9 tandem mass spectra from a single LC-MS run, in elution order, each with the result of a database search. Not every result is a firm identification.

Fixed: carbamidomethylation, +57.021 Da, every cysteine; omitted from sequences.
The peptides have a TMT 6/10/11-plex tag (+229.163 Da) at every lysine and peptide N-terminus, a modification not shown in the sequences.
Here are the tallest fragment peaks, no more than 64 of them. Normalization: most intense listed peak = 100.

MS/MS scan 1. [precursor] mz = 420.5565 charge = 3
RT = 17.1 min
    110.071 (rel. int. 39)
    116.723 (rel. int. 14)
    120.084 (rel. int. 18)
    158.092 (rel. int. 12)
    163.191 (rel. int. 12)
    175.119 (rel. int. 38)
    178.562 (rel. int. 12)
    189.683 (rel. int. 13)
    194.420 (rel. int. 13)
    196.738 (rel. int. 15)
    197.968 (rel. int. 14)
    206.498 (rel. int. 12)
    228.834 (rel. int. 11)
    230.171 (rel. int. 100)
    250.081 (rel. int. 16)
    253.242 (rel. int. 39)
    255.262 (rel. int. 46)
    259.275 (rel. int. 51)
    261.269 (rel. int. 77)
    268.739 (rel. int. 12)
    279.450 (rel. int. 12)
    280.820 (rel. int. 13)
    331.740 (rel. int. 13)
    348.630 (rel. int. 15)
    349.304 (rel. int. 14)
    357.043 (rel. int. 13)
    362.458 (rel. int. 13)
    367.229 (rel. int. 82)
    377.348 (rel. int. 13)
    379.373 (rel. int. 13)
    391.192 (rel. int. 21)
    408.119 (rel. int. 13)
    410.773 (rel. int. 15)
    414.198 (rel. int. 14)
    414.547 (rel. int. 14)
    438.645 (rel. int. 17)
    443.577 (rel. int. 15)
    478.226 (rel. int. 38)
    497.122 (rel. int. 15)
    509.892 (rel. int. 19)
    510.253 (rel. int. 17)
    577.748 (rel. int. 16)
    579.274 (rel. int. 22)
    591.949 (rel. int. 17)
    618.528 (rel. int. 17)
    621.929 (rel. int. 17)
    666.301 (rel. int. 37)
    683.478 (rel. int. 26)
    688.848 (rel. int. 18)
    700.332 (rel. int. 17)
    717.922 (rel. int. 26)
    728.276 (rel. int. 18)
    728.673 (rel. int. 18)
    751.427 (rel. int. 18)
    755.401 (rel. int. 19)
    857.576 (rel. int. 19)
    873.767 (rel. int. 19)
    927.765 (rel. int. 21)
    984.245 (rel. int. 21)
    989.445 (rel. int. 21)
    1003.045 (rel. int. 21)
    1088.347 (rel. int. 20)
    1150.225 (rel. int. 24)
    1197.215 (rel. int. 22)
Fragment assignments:
175.119 → y1 +R
391.192 → y3 +SE
478.226 → y4 +S
579.274 → y5 +T
666.301 → y6 +S
367.229 → b1 +H
158.092 → y1-NH3
110.071 → immonium H
230.171 → whole tag
Rank 1: HLNSTSSER
Probability correct: 95%
Close rivals: none found
Monoisotopic mass: 1258.6469 Da; Precursor mass error: +0.6 ppm; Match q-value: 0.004

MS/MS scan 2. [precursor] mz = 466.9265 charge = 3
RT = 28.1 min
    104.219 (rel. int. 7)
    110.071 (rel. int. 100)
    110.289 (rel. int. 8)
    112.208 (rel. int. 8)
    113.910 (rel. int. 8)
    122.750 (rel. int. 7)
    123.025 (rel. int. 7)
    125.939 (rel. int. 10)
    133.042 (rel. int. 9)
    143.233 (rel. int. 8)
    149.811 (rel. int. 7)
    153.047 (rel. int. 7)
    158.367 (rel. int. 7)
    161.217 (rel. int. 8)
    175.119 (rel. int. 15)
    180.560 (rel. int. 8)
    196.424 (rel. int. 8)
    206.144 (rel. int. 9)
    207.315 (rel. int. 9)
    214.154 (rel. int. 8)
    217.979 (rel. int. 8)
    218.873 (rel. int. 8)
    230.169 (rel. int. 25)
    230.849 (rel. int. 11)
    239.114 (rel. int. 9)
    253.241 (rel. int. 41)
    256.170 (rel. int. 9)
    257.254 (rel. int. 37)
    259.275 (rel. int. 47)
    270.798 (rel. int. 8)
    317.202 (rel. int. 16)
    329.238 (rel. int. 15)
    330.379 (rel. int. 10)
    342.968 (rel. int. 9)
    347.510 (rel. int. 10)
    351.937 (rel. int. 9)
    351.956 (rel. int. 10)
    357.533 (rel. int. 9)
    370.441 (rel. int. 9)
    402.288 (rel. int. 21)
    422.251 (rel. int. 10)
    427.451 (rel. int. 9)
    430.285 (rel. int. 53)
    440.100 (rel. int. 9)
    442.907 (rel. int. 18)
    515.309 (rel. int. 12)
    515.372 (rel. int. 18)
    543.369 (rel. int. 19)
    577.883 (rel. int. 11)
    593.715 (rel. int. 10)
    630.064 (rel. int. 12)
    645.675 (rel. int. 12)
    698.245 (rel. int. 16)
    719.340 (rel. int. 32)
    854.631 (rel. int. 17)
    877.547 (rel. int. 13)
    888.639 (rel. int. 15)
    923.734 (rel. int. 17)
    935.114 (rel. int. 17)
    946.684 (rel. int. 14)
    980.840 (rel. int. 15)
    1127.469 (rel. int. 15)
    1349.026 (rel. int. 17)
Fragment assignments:
175.119 → y1 +R
719.340 → y6
317.202 → b1 +S
430.285 → b2 +L
543.369 → b3 +I
402.288 → a2
515.372 → a3
110.071 → immonium H
230.169 → whole tag
Rank 1: SLIHSNQQSR
Probability correct: 50%
Close rivals: none found

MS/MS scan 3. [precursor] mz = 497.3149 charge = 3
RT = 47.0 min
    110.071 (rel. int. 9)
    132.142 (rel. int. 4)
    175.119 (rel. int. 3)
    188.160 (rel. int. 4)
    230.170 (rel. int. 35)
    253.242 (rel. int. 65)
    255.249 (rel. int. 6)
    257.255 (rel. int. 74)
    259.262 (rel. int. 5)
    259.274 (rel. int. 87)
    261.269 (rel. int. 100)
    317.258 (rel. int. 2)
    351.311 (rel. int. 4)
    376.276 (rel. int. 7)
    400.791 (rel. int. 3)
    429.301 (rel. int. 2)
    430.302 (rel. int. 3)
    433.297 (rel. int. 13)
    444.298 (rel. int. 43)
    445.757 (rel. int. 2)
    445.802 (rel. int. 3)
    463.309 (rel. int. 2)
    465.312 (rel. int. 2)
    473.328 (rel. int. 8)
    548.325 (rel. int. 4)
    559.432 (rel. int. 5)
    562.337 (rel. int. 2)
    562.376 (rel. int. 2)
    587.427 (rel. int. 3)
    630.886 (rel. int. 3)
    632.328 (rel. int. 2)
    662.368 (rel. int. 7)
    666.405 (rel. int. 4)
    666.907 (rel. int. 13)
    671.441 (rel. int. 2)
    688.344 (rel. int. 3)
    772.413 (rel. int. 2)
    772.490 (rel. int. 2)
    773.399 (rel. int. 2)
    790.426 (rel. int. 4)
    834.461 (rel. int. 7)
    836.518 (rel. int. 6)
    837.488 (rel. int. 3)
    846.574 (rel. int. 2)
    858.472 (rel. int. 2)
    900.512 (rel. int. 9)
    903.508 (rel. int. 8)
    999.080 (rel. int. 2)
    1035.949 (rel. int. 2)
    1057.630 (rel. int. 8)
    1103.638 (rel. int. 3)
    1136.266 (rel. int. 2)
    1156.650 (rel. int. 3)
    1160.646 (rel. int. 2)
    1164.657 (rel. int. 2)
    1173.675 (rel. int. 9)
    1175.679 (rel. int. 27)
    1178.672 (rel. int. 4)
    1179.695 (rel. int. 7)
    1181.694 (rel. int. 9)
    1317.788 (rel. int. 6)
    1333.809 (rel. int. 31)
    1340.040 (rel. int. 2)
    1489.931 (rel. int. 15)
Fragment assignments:
376.276 → y1 +K
433.297 → y2 +G
790.426 → y5 +ENN
903.508 → y6 +L
587.427 → b1 +K
1057.630 → b5
772.413 → y5-H2O
773.399 → y5-NH3
559.432 → a1
1489.931 → prec
230.170 → whole tag
Rank 1: KLENNGK
Probability correct: 60%
Close rivals: none found

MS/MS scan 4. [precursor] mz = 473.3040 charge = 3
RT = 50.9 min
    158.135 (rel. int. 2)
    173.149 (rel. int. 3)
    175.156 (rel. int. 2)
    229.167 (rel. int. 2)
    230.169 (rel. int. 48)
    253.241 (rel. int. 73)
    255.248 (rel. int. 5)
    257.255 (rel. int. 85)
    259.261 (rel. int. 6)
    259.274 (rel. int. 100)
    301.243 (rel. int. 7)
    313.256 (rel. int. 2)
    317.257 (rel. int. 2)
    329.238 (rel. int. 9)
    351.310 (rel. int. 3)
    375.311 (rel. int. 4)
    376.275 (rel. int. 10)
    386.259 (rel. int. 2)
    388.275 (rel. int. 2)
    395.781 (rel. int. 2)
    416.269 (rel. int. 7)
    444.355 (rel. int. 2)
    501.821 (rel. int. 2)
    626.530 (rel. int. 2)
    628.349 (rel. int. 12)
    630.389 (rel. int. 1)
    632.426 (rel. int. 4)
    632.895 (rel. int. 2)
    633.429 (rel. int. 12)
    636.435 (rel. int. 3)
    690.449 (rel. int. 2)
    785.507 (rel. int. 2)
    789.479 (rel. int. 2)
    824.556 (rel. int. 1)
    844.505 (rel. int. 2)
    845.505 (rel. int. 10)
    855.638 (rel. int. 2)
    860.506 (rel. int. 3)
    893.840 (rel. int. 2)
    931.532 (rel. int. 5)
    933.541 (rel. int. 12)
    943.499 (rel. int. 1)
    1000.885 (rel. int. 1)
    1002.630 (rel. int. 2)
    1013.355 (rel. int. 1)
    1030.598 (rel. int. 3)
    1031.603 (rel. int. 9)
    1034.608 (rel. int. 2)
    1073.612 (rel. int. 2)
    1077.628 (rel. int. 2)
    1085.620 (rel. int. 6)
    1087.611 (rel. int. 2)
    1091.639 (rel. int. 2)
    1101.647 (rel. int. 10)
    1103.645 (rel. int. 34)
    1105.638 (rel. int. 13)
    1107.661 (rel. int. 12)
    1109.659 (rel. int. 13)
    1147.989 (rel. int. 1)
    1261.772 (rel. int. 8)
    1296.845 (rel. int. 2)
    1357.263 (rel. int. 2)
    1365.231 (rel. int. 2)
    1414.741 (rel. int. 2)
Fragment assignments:
376.275 → y1 +K
395.781 → y3^2 +GK
1002.630 → y5 +PD
501.821 → y5^2
329.238 → b1 +V
416.269 → b2 +S
628.349 → b4 +PD
301.243 → a1
388.275 → a2
230.169 → whole tag
Rank 1: VSPDGKK
Probability correct: 30%
Close rivals: none found

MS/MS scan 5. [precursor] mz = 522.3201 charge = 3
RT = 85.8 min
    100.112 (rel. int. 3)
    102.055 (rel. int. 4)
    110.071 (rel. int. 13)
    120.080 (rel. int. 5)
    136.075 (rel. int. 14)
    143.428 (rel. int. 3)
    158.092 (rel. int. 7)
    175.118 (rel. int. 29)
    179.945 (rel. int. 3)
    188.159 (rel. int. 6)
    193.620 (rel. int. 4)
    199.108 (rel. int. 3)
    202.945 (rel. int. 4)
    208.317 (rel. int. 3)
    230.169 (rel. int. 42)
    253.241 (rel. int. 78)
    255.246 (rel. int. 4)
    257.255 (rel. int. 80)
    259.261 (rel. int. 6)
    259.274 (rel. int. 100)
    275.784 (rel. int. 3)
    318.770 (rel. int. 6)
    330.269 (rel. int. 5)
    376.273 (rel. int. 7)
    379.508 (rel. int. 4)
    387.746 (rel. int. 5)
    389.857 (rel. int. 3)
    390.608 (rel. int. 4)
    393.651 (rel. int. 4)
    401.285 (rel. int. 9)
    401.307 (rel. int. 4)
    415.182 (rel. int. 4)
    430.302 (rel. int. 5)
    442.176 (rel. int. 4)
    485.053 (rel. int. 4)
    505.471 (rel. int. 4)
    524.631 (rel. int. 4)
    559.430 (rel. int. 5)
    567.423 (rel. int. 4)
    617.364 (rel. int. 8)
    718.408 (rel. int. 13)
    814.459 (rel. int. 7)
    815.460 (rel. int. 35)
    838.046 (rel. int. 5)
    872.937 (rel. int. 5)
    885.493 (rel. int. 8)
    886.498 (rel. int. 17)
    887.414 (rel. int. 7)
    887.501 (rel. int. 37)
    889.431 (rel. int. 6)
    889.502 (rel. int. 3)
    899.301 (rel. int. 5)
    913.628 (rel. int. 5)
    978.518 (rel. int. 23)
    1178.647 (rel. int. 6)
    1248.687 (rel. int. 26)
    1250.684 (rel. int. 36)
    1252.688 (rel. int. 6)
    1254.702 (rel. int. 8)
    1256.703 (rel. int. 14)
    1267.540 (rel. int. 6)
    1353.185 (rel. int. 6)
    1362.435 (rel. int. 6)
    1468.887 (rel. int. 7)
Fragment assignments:
175.118 → y1 +R
401.285 → y3 +LI
617.364 → y5 +SE
718.408 → y6 +T
815.460 → y7 +P
978.518 → y8 +Y
158.092 → y1-NH3
559.430 → a1
102.055 → immonium E
136.075 → immonium Y
230.169 → whole tag
Rank 1: KYPTSELIR
Probability correct: 95%
Close rivals: none found
Monoisotopic mass: 1563.9390 Da; Precursor mass error: -0.4 ppm; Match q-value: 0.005

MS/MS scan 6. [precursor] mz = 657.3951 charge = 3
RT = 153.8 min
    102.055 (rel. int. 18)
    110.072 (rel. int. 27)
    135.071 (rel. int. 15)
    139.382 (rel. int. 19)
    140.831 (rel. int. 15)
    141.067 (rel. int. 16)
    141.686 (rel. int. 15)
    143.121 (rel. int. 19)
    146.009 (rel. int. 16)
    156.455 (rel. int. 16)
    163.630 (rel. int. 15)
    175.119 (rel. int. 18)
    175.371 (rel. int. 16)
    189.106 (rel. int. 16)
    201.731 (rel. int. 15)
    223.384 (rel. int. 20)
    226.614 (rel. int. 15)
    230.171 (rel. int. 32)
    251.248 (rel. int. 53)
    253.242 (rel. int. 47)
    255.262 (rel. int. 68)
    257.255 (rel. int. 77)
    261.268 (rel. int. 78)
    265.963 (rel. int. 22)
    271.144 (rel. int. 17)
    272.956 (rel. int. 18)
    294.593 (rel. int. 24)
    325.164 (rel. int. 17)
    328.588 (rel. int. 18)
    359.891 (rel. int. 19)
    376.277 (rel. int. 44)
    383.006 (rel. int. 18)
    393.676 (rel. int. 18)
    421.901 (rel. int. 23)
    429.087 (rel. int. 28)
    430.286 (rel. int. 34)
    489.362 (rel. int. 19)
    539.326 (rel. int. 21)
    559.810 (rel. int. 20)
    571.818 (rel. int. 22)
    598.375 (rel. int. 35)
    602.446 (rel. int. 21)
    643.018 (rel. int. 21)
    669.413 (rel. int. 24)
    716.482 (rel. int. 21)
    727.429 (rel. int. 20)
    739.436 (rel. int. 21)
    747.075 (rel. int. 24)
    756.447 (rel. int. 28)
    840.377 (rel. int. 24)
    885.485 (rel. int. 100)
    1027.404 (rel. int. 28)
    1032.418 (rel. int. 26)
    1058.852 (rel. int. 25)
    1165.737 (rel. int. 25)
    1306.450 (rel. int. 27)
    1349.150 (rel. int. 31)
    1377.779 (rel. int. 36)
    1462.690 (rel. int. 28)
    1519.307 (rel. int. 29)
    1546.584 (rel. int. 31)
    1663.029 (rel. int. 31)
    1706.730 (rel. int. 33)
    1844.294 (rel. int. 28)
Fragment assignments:
376.277 → y1 +K
489.362 → y2 +L
602.446 → y3 +L
716.482 → y4 +N
430.286 → b2 +SL
598.375 → b4 +PA
669.413 → b5 +A
756.447 → b6 +S
885.485 → b7 +E
102.055 → immonium E
230.171 → whole tag
Rank 1: SLPAASEIQQNLLK
Probability correct: 99%
Close rivals: none found
Monoisotopic mass: 1969.1614 Da; Precursor mass error: +1.1 ppm; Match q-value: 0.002

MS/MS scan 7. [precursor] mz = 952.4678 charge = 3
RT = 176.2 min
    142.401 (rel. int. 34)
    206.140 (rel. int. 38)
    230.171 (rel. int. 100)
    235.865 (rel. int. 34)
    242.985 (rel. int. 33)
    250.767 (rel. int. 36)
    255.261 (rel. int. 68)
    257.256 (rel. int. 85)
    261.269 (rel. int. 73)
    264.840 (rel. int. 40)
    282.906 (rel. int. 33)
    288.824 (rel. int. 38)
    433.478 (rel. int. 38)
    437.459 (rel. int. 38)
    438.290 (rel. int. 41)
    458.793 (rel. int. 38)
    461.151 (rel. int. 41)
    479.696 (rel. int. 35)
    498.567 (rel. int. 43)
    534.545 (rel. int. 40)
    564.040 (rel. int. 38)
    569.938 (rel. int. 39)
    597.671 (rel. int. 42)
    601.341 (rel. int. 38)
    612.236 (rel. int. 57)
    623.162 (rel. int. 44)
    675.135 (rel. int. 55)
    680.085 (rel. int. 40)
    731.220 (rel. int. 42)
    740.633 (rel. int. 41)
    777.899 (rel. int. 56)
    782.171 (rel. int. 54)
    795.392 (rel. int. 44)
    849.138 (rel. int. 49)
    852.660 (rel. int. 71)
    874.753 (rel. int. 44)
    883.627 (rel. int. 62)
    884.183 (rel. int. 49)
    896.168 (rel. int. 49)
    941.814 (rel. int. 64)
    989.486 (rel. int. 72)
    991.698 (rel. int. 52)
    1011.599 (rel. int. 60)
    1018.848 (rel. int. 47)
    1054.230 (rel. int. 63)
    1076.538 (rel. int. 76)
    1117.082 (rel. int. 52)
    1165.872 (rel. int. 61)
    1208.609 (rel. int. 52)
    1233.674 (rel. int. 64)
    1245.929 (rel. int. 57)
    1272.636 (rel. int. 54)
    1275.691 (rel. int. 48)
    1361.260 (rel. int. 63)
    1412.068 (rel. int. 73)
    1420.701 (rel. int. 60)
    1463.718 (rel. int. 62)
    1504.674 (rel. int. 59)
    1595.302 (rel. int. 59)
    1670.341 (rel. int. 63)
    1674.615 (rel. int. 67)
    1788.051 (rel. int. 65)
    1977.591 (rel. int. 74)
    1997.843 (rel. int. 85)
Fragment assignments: -
Rank 1: none found

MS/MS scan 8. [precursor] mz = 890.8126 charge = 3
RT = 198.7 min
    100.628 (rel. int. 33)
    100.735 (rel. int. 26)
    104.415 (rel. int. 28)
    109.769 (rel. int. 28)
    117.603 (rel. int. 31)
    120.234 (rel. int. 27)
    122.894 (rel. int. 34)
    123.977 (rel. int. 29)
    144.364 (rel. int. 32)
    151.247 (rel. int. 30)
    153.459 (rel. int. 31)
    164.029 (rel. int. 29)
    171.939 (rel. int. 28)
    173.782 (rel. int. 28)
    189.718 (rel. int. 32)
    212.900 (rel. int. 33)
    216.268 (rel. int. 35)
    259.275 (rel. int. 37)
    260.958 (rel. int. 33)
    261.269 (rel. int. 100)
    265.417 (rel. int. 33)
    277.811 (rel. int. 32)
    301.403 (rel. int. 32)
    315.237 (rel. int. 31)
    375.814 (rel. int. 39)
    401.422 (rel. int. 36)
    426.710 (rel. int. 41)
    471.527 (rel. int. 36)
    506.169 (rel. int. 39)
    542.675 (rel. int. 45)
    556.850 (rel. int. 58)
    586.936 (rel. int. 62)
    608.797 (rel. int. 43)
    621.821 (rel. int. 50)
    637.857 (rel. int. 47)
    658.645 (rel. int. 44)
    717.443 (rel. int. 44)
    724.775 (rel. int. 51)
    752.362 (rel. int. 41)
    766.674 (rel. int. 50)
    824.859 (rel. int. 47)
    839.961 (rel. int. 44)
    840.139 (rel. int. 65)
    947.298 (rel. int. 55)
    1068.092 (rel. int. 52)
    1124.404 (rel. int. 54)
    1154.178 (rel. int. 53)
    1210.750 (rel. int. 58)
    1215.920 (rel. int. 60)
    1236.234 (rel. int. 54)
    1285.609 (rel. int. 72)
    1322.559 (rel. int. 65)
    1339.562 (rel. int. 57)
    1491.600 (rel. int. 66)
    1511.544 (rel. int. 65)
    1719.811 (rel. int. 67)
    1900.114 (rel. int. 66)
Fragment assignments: -
Rank 1: none found

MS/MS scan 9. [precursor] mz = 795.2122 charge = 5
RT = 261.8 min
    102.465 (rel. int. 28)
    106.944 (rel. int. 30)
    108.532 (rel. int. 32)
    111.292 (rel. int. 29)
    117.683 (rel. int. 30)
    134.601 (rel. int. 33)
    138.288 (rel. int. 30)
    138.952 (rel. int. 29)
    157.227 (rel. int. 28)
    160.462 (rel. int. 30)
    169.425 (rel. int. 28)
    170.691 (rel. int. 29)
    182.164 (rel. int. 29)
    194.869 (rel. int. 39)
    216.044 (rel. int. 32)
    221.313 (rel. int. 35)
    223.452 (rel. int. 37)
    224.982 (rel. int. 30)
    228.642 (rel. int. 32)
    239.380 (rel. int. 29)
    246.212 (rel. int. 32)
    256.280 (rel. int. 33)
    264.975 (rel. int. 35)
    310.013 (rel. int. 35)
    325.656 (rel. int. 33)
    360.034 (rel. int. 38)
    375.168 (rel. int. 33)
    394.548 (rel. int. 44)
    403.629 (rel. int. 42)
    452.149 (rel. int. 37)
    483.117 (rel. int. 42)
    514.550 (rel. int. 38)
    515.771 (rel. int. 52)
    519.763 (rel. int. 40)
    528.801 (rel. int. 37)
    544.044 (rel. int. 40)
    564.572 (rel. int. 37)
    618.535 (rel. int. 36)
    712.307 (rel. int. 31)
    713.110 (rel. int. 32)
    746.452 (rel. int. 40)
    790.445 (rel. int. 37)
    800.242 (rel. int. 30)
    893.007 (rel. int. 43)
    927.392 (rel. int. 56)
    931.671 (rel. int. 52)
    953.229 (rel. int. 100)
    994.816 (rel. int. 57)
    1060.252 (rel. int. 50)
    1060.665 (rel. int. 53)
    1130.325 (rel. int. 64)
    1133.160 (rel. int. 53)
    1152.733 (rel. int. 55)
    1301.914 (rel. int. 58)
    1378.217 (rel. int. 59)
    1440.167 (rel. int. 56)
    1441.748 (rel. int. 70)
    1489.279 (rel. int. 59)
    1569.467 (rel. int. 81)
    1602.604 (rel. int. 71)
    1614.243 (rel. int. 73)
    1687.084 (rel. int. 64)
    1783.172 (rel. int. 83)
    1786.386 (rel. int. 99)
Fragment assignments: -
Rank 1: none found

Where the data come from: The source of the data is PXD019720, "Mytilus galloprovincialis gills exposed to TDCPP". The material is from Mytilus galloprovincialis. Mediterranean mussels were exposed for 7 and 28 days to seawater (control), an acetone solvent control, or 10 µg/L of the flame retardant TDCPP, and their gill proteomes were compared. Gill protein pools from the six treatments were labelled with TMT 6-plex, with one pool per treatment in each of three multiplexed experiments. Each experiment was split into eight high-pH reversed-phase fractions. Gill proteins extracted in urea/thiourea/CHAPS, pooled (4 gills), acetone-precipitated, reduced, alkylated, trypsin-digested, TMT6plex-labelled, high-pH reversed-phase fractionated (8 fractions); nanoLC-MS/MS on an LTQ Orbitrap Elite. Peptides were generated by digestion with trypsin. Acquired on LTQ Orbitrap Elite.